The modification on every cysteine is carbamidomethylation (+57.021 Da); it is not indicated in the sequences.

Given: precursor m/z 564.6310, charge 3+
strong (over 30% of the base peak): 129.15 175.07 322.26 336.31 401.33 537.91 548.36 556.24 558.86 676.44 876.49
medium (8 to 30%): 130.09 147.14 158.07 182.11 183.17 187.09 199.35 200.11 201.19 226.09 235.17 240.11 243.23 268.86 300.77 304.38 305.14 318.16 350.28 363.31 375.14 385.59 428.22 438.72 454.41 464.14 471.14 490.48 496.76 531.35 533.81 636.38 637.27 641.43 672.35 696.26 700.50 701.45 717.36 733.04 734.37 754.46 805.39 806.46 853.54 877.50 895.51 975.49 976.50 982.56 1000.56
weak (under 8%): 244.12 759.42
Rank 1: QVKDM(ox)VVAEKFPER
Confidence in the match: 0.99
Competing matches: none close
Modified residues: oxidation on M5
Elemental formula: C74H122N20O23S
Monoisotopic mass: 1690.8712 Da
Error: -0.0 ppm
Share of listed intensity explained: 39%
Bond coverage: 11 of 13
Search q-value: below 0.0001
Protein match: Pyrroline-5-carboxylate reductase (proC, I7F763)
Protein positions: 26-39
Species: Mycolicibacterium smegmatis
Observed mass: 1690.871 Da
Stretches of unproven order: Q1-V2, K3-D4
Assignments: [(175.07, "y1"), (304.38, "y2"), (401.33, "y3"), (548.36, "y4"), (676.44, "y5"), (805.39, "y6"), (876.49, "y7"), (438.72, "y7++"), (975.49, "y8"), (537.91, "y9++"), (733.04, "y12++"), (471.14, "b4"), (717.36, "b6"), (759.42, "b13++"), (200.11, "a2"), (558.86, "precursor-H2O+++"), (877.50, "y7 13C"), (976.50, "y8 13C")]

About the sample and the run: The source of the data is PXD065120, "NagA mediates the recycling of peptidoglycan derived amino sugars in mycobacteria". Material from Mycolicibacterium smegmatis was analysed. Sample details: material: whole cells; medium: Middlebrook 7H9; time: mid-exponential phase (OD600 0.8); genotype: wild type. Digestion protease: trypsin. The spectra were recorded on Orbitrap Fusion. Fragment masses are of low resolution, good to about 0.5 m/z.